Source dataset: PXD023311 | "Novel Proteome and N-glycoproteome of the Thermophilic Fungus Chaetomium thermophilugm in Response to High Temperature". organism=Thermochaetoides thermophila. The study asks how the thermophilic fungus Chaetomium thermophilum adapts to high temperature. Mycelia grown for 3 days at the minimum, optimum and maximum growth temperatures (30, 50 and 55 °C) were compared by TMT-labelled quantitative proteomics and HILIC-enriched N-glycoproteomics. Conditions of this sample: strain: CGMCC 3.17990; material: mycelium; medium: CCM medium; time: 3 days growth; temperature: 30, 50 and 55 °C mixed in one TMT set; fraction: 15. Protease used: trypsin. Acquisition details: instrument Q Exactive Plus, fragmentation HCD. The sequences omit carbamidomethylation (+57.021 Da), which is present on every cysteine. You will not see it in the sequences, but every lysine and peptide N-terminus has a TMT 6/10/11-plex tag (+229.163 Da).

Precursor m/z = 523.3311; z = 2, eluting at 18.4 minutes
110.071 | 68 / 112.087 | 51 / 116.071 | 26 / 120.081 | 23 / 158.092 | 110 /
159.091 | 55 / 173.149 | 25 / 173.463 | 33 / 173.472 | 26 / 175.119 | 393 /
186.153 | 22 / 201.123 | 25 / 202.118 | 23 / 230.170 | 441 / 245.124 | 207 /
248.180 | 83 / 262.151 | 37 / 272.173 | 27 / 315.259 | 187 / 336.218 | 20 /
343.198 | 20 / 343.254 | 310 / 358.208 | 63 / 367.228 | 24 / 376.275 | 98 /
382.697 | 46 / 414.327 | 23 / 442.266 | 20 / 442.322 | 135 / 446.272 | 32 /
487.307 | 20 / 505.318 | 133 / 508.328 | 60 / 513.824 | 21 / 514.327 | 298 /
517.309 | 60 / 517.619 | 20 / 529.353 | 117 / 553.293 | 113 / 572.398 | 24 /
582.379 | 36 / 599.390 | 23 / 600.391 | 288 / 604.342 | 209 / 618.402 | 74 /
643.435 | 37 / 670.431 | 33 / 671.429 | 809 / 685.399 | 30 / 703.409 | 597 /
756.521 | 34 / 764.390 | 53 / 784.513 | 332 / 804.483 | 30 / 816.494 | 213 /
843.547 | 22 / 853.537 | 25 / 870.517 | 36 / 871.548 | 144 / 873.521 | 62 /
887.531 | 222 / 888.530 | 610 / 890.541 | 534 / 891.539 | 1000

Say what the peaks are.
[(112.087, "immonium R-17"), (158.092, "y1-17"), (175.119, "y1"), (201.123, "int(LS)"), (230.170, "cleaved tag"), (245.124, "y2-17"), (262.151, "y2"), (315.259, "a1"), (343.198, "int(SAAL)"), (343.254, "b1"), (358.208, "y3-17"), (414.327, "a2"), (442.322, "b2"), (446.272, "y4"), (514.327, "precursor-18^2+"), (517.309, "y5"), (529.353, "b3"), (572.398, "a4"), (582.379, "b4-18"), (600.391, "b4"), (604.342, "y6"), (643.435, "a5"), (671.429, "b5"), (685.399, "y7-18"), (703.409, "y7"), (756.521, "a6"), (784.513, "b6"), (843.547, "a7"), (853.537, "b7-18"), (871.548, "b7")]

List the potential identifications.
IVSAALSR
ID confidence: near certain
Close rivals: n/a

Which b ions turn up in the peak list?
b1, b2, b3, b4, b5, b6 and b7.

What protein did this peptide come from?
Cell division control protein 73 C-terminal domain-containing protein (CTHT_0033180, G0S5J5, Chaetomium thermophilum), residues 151 to 158.

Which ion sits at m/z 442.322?
The peak at m/z 442.322 belongs to b2, i.e. the first 2 residues (IV), charge 1+.

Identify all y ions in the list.
y1, y2, y4, y5, y6 and y7.